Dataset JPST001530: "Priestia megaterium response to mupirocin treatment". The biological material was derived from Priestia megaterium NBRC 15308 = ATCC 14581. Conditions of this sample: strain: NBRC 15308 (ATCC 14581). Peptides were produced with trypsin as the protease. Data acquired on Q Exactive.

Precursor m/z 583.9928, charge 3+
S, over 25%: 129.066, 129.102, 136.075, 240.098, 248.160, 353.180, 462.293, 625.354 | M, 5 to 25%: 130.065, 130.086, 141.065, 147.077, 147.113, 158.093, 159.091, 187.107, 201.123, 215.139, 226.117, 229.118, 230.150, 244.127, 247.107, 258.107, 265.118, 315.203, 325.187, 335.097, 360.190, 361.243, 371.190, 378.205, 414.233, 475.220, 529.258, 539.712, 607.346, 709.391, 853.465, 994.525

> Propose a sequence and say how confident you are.
* EQLIKDVADIYTLTK (confidence 0.99)

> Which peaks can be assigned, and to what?
129.102 y1-H2O
130.086 y1-NH3
136.075 Imm-Y
147.113 y1
201.123 int DI-CO
215.139 int TL
229.118 int DI
230.150 y2-H2O
240.098 b2-H2O
244.127 int KD
247.107 int YT-H2O
248.160 y2
258.107 b2
265.118 int YT
353.180 b3-H2O
361.243 y3
371.190 b3
414.233 int KDVA
462.293 y4
607.346 y5-H2O
625.354 y5
709.391 b6-H2O
853.465 y7
994.525 b9-H2O

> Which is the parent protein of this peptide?
DNA ligase (ligA, A0A0B6AHU1), residues 460 to 474.

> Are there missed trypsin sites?
Yes, 1: after K5.

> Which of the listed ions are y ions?
y1, y2, y3, y4, y5 and y7.

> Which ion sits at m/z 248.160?
m/z 248.160 is assigned as y2, that is, the last 2 residues (TK), charge 1+.